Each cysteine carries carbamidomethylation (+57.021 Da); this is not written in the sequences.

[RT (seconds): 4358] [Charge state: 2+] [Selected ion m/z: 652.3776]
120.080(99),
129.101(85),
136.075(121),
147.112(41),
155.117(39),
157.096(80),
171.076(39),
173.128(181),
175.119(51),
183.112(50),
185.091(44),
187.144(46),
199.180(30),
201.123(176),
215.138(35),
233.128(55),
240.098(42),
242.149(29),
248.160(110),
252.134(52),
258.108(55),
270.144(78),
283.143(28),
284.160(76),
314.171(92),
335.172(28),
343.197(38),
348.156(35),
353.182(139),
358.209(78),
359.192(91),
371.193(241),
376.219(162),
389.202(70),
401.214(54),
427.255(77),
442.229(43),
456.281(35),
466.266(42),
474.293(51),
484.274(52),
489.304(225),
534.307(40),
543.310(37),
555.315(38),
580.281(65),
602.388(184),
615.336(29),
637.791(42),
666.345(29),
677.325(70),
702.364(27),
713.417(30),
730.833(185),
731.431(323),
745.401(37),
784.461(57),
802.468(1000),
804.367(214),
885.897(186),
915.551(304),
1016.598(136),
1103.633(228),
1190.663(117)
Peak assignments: y1+ (147.112), y2+ (248.160), y3+ (376.219), y4+ (489.304), y5+ (602.388), y6+ (731.431), y7+ (802.468), y8+ (915.551), y9+ (1016.598), y10+ (1103.633), y11+ (1190.663), b2+ (201.123), b4+ (389.202), b7+ (702.364), y1-H2O+ (129.101), y3-H2O+ (358.209), y3-NH3+ (359.192), y6-H2O+ (713.417), y7-H2O+ (784.461), y10-H2O++ (543.310), b2-H2O+ (183.112), b3-H2O+ (270.144), b4-H2O+ (371.193), b5-H2O+ (484.274), b6-H2O+ (555.315), a2+ (173.128), int TI-CO (187.144), int TI (215.138), int IQ (242.149), int IAE (314.171), int IQT (343.197), int IAEI (427.255), int IIQT (456.281)
Proposed peptides:
- LSSTIAEIIQTK (prob. 99%)
Molecular formula: C57H102N14O20
Theoretical neutral mass: 1302.7395 Da
Explained intensity: 68%
Bond coverage: 11 of 11
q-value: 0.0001
Protein's organism: Pisum sativum
Precursor neutral mass: 1302.741 Da

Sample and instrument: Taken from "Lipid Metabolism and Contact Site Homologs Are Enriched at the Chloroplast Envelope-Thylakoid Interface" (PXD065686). In terms of species, the sample is from Lathyrus oleraceus. Experimental condition: material: chloroplast membrane fraction; extract: sucrose gradient membrane fraction, in-gel tryptic digest. For digestion, trypsin was used. Instrument = Orbitrap Eclipse.